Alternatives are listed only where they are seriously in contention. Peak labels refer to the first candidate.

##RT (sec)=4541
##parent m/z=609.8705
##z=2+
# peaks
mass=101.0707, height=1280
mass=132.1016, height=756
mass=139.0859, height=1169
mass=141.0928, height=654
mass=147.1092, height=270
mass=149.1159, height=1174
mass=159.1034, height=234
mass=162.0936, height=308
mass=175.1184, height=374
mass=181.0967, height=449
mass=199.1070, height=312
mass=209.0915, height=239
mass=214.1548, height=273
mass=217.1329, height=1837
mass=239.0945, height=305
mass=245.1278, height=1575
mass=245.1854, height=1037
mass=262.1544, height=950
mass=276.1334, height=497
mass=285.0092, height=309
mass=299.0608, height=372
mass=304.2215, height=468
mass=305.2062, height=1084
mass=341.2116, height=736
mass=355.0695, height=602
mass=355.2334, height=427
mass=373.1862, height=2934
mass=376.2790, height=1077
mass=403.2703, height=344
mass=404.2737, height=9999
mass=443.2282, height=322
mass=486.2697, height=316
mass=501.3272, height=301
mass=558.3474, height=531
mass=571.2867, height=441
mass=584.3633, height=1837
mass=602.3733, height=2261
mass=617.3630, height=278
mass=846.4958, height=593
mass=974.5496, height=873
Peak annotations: 101.07 -> Imm-Q, 132.10 -> y1, 181.10 -> PT-H2O internal, 199.11 -> PT internal, 217.13 -> PF-CO internal, 245.13 -> PF internal, 245.19 -> y2, 276.13 -> FQ internal, 355.23 -> y3-H2O, 373.19 -> PFQ internal, 376.28 -> a1, 404.27 -> b1, 486.27 -> PFQL internal, 501.33 -> b2, 584.36 -> b3-H2O, 602.37 -> b3, 617.36 -> y5, 846.50 -> b5, 974.55 -> b6
Peptide call: (+304.21)-VPTPFQLL
Match confidence: 99%
Theoretical neutral mass: 1217.7327 Da; Precursor error: -5.1 ppm; Share of listed intensity explained: 72%; Bond coverage: 6 of 7; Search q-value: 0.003; Cleavage: one end was not made by the enzyme; Order not shown by the fragments: P4-F5

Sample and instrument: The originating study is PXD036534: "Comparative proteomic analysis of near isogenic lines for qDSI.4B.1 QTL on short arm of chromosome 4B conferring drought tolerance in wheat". The origin of the sample is Triticum aestivum. Enzyme: trypsin. For these measurements the instrument was Q Exactive HF.